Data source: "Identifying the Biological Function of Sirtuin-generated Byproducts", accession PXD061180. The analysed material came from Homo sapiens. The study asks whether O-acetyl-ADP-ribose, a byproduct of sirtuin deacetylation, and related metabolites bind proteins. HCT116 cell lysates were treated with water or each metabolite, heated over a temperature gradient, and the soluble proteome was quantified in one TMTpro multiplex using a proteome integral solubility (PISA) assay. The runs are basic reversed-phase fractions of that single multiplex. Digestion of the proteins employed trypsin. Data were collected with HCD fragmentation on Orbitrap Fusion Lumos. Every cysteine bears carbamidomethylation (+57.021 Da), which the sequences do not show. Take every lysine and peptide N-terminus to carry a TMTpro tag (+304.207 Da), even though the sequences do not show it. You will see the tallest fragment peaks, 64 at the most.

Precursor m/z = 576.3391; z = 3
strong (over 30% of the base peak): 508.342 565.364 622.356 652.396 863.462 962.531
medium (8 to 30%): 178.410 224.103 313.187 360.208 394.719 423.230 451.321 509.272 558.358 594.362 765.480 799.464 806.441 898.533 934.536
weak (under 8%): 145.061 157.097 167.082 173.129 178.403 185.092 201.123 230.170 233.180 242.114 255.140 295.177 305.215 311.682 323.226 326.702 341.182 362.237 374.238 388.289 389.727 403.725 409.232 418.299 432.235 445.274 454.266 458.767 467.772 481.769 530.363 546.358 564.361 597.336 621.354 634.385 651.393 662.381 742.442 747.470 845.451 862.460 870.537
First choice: GM[+15.9949]LPSGVLSGGK
Estimated confidence: 0.99
Chemical formula: C63[13C]14H133N15[15N]4O22S
Monoisotopic mass: 1725.9944 Da
Bond coverage: 10 of 11
Protein: Protein phosphatase 3 catalytic subunit alpha (PPP3CA, Q08209)
Species: Homo sapiens
Specificity: one end was not made by the enzyme
Order taken from the database: P4-S5
Fragment matches:
  145.061 internal-SG
  157.097 internal-GV
  167.082 internal-PS-H2O
  173.129 internal-LS-CO
  185.092 internal-PS
  201.123 internal-LS
  224.103 internal-PSG-H2O
  242.114 internal-PSG
  305.215 cleaved tag
  326.702 y4^2+
  341.182 internal-PSGV
  362.237 b1
  374.238 y5-H2O^2+
  445.274 b2-CH4SO
  451.321 y1
  454.266 internal-PSGVL
  508.342 y2
  509.272 b2
  558.358 b3-CH4SO
  565.364 y3
  594.362 a3
  622.356 b3
  634.385 y4-H2O
  652.396 y4
  742.442 b5-CH4SO
  747.470 y5-H2O
  765.480 y5
  799.464 b6-CH4SO
  806.441 b5
  845.451 b6-H2O
  863.462 b6
  898.533 b7-CH4SO
  934.536 a7
  962.531 b7